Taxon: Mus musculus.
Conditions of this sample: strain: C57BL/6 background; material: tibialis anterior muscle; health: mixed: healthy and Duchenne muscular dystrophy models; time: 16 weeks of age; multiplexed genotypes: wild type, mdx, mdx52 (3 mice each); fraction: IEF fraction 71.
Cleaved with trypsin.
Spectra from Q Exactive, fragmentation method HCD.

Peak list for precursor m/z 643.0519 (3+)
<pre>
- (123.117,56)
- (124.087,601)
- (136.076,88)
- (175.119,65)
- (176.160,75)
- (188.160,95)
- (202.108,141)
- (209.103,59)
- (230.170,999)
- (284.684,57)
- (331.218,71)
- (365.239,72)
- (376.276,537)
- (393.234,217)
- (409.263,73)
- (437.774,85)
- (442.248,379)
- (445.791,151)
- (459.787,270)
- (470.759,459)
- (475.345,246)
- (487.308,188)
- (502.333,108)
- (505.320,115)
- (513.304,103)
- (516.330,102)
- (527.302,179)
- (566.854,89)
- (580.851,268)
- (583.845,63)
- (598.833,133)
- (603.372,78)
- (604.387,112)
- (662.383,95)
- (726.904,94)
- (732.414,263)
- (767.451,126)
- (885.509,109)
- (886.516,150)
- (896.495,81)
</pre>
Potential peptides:
- [TMT6plex]-EK[TMT6plex]TTIEYEVK[TMT6plex] 99%
Mods: a TMT 6/10/11-plex tag on the N-terminus, a TMT 6/10/11-plex tag on K2 and a TMT 6/10/11-plex tag on K10
Chemical formula: C79[13C]12H150N15[15N]3O26
Theoretical neutral mass: 1926.1282 Da
Precursor error: +2.9 ppm
Explained intensity: 44%
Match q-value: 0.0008
Protein's organism: Mus musculus
Fragment assignments: 136.076 [Y immonium], 230.170 [intact tag], 331.218 [a1], 376.276 [y1], 409.263 [b3^2], 459.787 [b4^2], 475.345 [y2], 516.330 [b5^2], 580.851 [b6^2], 604.387 [y3], 662.383 [b7^2], 726.904 [b8^2], 767.451 [y4], 896.495 [y5]